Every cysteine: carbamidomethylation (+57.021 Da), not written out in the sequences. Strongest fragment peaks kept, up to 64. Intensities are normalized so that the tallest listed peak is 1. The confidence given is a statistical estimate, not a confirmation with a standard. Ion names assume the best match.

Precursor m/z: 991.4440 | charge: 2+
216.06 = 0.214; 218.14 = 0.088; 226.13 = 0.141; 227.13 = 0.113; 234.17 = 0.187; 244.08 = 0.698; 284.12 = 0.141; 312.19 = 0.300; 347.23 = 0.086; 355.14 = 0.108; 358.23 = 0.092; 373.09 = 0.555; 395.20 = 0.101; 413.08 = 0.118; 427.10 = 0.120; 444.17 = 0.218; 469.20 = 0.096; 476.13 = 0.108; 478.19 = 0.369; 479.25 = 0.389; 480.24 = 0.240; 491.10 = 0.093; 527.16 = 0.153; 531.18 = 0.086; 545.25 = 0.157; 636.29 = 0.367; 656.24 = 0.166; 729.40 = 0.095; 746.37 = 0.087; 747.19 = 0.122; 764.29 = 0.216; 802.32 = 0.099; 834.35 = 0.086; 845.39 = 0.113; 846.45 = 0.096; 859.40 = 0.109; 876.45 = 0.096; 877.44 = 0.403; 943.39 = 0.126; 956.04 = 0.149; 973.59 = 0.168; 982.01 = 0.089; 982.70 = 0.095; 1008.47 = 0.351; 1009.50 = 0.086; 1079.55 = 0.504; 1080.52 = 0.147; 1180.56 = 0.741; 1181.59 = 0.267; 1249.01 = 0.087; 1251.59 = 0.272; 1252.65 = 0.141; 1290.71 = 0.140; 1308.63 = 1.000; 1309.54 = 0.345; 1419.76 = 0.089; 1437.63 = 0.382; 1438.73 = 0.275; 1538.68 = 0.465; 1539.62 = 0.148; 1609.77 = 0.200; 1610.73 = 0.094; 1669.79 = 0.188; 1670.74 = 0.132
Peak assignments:
234.17 → y2
347.23 → y3
476.13 → y4
636.29 → y5
764.29 → y6
877.44 → y7
1008.47 → y8
1079.55 → y9
1180.56 → y10
1251.59 → y11
1308.63 → y12
1437.63 → y13
1538.68 → y14
1609.77 → y15
244.08 → b2
373.09 → b3
444.17 → b4
545.25 → b5
802.32 → b8
746.37 → y6-18
859.40 → y7-18
226.13 → b2-18
355.14 → b3-18
427.10 → b4-17
527.16 → b5-18
656.24 → b6-18
216.06 → a2
982.70 → prec-18(2+)
1009.50 → y8 isotope
1080.52 → y9 isotope
1181.59 → y10 isotope
1252.65 → y11 isotope
1309.54 → y12 isotope
1438.73 → y13 isotope
1539.62 → y14 isotope
1610.73 → y15 isotope
Assignment: NEEATEGATAMLQCELSK (confidence 0.99)
PTMs: only the fixed ones
Chemical formula: C79H132N22O33S2
Theoretical neutral mass: 1980.8769 Da
Precursor error: -1.7 ppm
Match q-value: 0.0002
Measured neutral mass: 1980.873 Da
Stretches of unproven order: N1-E2, S17-K18

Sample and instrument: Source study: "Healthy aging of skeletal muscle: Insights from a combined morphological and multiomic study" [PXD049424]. The sample was taken from Homo sapiens. Sample details: material: skeletal muscle biopsy; clinical group: healthy (no neuromuscular disorder); extract: whole tissue protein lysate, tryptic digest. Protein cleavage by trypsin. MS2 spectra: HCD, acquired on Orbitrap Fusion Lumos. Fragment tolerance: 0.5 m/z.